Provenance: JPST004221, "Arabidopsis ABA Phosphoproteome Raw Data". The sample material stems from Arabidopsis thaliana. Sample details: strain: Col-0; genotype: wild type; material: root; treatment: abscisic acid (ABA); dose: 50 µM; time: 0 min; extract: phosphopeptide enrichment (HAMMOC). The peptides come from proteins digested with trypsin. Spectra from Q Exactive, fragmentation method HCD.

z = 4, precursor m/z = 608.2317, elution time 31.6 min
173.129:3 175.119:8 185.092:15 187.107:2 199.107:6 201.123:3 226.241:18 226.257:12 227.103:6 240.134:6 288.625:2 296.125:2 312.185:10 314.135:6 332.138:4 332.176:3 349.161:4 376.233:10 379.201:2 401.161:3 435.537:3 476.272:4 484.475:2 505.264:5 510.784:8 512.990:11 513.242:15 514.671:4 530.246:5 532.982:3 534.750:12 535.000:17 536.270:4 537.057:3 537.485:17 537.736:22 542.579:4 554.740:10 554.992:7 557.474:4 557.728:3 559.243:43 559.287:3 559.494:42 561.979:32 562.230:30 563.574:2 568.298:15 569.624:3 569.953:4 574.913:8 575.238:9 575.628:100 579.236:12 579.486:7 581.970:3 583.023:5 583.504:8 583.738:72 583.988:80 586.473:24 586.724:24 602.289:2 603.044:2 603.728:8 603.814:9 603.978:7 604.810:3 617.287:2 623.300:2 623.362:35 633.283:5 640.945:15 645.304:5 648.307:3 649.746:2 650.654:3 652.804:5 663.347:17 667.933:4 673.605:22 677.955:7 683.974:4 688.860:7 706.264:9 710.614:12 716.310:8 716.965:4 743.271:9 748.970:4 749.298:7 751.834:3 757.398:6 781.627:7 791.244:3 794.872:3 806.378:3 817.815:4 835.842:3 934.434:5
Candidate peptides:
1. SPEPHDS(+79.97)S(+79.97)EADS(+79.97)AEKPTHIR, 90%
PTMs: phosphorylation on S7, phosphorylation on S8 and phosphorylation on S12 | Monoisotopic mass: 2428.8975 Da | Precursor mass error: +0.1 ppm | Intensity explained: 35% | Backbone bonds with an ion: 10 of 19 | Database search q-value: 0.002 | Residues whose order the peaks leave open: P4-D6, S7-E9, D11-S12, A13-E14, P16-I19
Assignments:
175.119  y1
185.092  b2
296.125  b3-18
312.185  y5^2
314.135  b3
332.138  b6^2
376.233  y6^2
435.537  y11^3
476.272  y8^2
510.784  y9-98^2
514.671  b9-98^2
568.298  y10-98^2
583.738  prec-98^4
583.988  prec-98^4 iso1
586.473  y19^4
586.724  y19^4 iso1
603.728  prec-18^4
603.814  y11-98^2
603.978  prec-17^4
617.287  y10^2
623.362  y5
652.804  y11^2
706.264  y17^3
751.834  y13-98^2
781.627  y19^3
791.244  b14-98^2